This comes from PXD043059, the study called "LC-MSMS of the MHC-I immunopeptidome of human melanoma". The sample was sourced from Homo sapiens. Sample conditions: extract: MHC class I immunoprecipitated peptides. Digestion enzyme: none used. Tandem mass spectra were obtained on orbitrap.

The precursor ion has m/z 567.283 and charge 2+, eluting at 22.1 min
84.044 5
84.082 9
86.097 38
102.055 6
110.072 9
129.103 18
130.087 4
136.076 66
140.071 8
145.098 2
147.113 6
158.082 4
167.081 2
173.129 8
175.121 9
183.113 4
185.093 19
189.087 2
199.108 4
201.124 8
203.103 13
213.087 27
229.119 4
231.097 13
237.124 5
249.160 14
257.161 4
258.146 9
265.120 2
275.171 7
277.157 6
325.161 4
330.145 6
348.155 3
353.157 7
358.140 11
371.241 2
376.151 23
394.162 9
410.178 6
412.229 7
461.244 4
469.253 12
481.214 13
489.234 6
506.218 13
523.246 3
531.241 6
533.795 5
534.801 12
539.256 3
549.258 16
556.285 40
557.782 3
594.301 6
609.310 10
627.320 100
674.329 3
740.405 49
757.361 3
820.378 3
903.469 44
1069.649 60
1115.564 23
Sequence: ETYLASGHQK (near certain)
PTMs: none
Molecular formula: C49H76N14O17
Theoretical neutral mass: 1132.5513 Da
Matched intensity: 68%
Bonds covered: 8 of 9
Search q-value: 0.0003
Organism: Homo sapiens
Measured neutral mass: 1132.551 Da
What each peak is: immonium E-H2O (84.04) | immonium K-NH3 (84.08) | immonium L/I (86.10) | a1 (102.06) | immonium H (110.07) | y1-H2O (129.10) | y1-NH3 (130.09) | immonium Y (136.08) | y1 (147.11) | a2 (203.10) | b2-H2O (213.09) | b2 (231.10) | int. TY-CO (237.12) | int. YL-CO (249.16) | y2-H2O (257.16) | y2-NH3 (258.15) | int. TY (265.12) | y2 (275.17) | int. YL (277.16) | int. ASGH (353.16) | b3-H2O (376.15) | b3 (394.16) | int. SGHQ (410.18) | y3 (412.23) | y4 (469.25) | b4-H2O (489.23) | y5-NH3 (539.26) | y5 (556.29) | y6-H2O (609.31) | y6 (627.32) | y7 (740.41) | y8 (903.47)